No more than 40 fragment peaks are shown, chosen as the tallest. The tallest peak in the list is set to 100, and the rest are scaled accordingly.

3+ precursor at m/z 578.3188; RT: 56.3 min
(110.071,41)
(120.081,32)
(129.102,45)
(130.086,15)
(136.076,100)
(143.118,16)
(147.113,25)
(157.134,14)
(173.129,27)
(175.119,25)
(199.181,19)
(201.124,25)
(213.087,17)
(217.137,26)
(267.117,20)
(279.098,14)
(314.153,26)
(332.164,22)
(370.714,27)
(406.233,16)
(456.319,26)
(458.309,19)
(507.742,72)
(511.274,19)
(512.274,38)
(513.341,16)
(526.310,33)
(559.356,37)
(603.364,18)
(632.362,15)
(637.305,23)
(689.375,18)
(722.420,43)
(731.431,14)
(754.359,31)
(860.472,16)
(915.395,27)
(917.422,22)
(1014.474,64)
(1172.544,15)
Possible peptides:
#1 RIQQYAGSEIMPIVK (prob. 90%)
Calculated mass: 1731.9342 Da; Precursor error: +0.2 ppm; Matched intensity: 25%; Backbone bonds with an ion: 4 of 14; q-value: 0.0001; Protein match: Alanine racemase (alr, A0A857DLP5); Protein positions: 22-36; Organism: Dehalobacter restrictus; Order not fixed by the main ion series: R1-Q4, A6-M11, P12-V14
Ions assigned:
136.076 → imm Y
129.102 → y1-H2O+
526.310 → b4+
456.319 → y4+
147.113 → y1+
689.375 → b5+
406.233 → y7-H2O++
130.086 → y1-NH3+

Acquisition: Sample species: Dehalobacter restrictus. The peptides result from digestion with trypsin. Instrument and fragmentation method: Orbitrap Exploris 480, HCD.